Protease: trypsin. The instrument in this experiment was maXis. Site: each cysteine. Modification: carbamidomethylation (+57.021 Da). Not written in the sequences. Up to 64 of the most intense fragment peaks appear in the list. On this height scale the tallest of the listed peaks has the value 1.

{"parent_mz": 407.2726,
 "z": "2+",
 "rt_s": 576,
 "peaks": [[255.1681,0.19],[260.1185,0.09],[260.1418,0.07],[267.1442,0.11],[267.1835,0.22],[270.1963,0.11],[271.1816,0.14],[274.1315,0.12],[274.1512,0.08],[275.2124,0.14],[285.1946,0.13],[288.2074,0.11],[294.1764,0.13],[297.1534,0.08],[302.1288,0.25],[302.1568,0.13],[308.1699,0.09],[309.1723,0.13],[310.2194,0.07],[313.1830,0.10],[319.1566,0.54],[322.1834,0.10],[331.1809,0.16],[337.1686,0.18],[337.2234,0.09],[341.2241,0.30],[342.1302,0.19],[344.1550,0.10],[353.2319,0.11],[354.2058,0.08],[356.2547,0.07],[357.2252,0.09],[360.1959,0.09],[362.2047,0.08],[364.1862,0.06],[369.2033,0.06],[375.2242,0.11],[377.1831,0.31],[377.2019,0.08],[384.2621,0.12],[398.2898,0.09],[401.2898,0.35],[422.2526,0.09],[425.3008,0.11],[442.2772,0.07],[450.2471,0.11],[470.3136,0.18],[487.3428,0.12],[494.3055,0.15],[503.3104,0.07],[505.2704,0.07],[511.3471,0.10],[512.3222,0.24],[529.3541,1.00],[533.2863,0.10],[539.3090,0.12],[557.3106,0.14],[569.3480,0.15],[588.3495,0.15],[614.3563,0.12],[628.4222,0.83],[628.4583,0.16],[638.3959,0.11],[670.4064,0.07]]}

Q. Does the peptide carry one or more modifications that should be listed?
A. No, none.

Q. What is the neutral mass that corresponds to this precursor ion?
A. It comes to 812.531 Da, via (m/z − 1.00728) × 2.

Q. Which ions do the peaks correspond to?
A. y4 529.35 | y5 628.42 | y3 401.29 | internal VQL 341.22 | y4-NH3 512.32 | b3-H2O 267.18 | y2-NH3 271.18 | b3 285.19 | y3-NH3 384.26 | y2-H2O 270.20 | y2 288.21

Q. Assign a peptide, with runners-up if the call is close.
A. GKVQLIR (good, 95%)

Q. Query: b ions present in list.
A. b3.